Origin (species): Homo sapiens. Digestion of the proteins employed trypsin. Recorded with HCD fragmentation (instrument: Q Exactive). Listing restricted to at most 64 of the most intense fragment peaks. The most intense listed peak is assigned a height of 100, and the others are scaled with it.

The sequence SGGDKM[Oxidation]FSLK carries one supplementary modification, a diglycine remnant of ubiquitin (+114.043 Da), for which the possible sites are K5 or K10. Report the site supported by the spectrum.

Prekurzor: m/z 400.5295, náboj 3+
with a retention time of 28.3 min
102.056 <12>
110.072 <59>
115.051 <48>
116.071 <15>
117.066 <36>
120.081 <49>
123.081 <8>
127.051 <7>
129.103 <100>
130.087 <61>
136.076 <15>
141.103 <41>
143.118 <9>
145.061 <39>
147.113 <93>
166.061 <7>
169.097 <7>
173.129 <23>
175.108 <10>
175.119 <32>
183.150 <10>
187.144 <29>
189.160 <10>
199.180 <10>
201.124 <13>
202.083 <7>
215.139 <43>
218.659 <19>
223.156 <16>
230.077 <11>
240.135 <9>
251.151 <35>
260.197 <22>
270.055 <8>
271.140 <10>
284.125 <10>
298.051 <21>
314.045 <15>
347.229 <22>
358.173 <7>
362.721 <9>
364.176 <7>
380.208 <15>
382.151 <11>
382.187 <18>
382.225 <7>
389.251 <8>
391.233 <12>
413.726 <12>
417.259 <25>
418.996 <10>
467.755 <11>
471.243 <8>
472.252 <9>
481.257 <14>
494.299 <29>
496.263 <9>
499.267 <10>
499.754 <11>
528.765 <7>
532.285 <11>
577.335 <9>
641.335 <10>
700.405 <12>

The position is K5, as in SGGDK[GG]M[Oxidation]FSLK. The observation of y1 at 147.113, y3 at 347.229 and y4 at 494.299 is consistent with K5 and inconsistent with K10.

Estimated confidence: very high
Annotated peaks: 117.066 a2, 120.081 F immonium, 127.051 b2-H2O, 129.103 y1-H2O, 130.087 y1-NH3, 145.061 b2, 147.113 y1, 202.083 b3, 230.077 int. GGD, 260.197 y2, 347.229 y3, 467.755 y7-CH4SO^2, 494.299 y4, 499.754 y7^2, 577.335 y5-CH4SO, 641.335 y5